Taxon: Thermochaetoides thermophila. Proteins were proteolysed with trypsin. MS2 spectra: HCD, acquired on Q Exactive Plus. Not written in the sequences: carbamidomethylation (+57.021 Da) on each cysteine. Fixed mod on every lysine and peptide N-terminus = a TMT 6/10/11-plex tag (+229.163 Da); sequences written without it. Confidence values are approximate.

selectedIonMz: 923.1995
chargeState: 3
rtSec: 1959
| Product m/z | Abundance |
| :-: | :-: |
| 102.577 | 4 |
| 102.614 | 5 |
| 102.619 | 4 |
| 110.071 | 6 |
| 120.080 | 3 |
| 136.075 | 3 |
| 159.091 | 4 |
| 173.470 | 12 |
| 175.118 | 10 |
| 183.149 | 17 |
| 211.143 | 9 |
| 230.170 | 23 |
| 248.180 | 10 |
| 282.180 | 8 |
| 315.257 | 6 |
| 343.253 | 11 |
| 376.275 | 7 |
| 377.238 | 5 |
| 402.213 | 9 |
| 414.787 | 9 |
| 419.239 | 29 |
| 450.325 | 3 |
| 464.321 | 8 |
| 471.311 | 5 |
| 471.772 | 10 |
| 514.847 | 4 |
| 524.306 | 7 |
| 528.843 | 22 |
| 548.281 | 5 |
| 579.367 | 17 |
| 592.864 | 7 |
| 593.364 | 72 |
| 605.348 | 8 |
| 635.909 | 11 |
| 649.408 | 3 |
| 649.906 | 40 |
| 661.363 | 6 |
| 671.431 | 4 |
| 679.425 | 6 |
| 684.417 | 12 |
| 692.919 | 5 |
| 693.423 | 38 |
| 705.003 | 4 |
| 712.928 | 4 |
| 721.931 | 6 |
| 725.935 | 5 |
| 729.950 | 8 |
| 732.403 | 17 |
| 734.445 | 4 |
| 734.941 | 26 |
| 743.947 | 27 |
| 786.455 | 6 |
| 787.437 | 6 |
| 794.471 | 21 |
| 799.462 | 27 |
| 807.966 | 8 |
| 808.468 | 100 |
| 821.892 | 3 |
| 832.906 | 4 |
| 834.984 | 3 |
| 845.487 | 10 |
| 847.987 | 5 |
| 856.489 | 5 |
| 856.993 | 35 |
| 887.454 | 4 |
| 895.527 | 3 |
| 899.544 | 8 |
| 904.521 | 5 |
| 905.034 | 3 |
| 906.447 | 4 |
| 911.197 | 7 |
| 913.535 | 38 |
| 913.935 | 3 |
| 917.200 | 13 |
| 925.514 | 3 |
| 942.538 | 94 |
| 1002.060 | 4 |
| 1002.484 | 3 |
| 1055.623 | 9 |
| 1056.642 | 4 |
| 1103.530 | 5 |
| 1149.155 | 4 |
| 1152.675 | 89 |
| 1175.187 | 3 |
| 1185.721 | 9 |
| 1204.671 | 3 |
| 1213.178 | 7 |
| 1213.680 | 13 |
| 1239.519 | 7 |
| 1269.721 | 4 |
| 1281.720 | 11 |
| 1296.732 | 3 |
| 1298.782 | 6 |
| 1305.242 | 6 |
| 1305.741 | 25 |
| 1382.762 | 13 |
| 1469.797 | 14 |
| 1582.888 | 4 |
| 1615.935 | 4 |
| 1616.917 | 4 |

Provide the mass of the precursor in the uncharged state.
2766.577 Da, where the mass equals 3 times (m/z − 1.00728).

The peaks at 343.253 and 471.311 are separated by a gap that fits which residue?
Difference 128.058, in line with glutamine (Q) (residue mass 128.059).

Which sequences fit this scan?
1) IQKVEEISTEPIPLALEPFR (99%)

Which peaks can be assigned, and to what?
y1 +R 175.118 | y3 +PF 419.239 | y4 +E 548.281 | y5 +L 661.363 | y6 +A 732.403 | y7 +L 845.487 | y8 +P 942.538 | y8++ 471.772 | y9 +I 1055.623 | y10 +P 1152.675 | y11 +E 1281.720 | y12 +T 1382.762 | y13 +S 1469.797 | y14 +I 1582.888 | y18++ 1149.155 | y19++ +Q 1213.178 | b1 +I 343.253 | b2 +Q 471.311 | b3++ +K 414.787 | b4++ +V 464.321 | b5++ +E 528.843 | b6 +E 1185.721 | b6++ 593.364 | b7++ +I 649.906 | b8++ +S 693.423 | b9++ +T 743.947 | b10 +E 1615.935 | b10++ 808.468 | b11++ +P 856.993 | b12++ +I 913.535 | b17++ 1175.187 | y3-NH3 402.213 | y8-NH3 925.514 | y19-NH3++ 1204.671 | b8-H2O++ 684.417 | b9-H2O++ 734.941 | b10-H2O++ 799.462 | b11-H2O++ 847.987 | a1 315.257 | parent-H2O+++ 917.200 | internal-PI-CO 183.149 | internal-PI 211.143 | internal-PLA 282.180 | internal-PLALE 524.306 | imm. F 120.080 | whole tag 230.170 | y19++ 13C 1213.680

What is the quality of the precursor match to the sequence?
The calculated m/z equals 923.2052; accordingly, the error equals -6.2 ppm.

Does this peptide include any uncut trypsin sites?
Missed after K3; count 1.

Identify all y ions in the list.
y1, y3, y4, y5, y6, y7, y8, y9, y10, y11, y12, y13, y14, y18 and y19.